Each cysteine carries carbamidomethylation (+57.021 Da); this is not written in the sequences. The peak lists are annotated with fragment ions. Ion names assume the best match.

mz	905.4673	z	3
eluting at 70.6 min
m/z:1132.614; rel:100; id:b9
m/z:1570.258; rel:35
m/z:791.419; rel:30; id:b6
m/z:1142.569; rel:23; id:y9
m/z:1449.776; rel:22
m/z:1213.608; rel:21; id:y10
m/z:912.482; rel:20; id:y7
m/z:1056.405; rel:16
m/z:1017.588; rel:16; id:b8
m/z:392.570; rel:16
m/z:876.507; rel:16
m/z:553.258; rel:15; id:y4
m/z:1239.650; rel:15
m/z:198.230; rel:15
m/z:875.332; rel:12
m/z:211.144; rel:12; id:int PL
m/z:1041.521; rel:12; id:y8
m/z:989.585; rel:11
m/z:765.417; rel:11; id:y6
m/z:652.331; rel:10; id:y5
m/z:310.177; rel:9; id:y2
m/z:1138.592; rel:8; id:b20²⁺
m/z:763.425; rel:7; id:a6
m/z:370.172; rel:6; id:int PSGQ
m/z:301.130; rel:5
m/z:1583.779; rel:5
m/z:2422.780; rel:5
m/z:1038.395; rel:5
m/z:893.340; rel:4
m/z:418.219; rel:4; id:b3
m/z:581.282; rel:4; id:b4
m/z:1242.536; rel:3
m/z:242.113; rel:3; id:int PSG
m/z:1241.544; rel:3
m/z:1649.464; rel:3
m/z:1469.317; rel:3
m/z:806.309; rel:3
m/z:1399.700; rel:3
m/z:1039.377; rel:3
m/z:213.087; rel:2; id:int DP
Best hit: FNRYPLIIDPSGQATEFLVNEYK
Conf.: near certain
Mods: none | Formula: C126H188N30O37 | Error: +1.8 ppm | Share of listed intensity explained: 61% | Backbone bonds with an ion: 14 of 22 | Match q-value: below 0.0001 | Residues the ladder does not order: F1-R3, P5-L6, P10-Q13, Y22-K23
Looks chimeric with: YHNEDFSYPIPITSDGEYILTLK, charge 3, m/z 905.78; its peaks: 301.13 [b2] | 806.31 [b6] | 893.34 [b7] | 1056.41 [b8] | 1239.65 [y11] | 1449.78 [y13]

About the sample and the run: The analysed material came from Schistosoma mansoni. Recorded for this sample: material: esophageal fragment; time: adult, 45 days after mouse infection. Digestion was done with trypsin.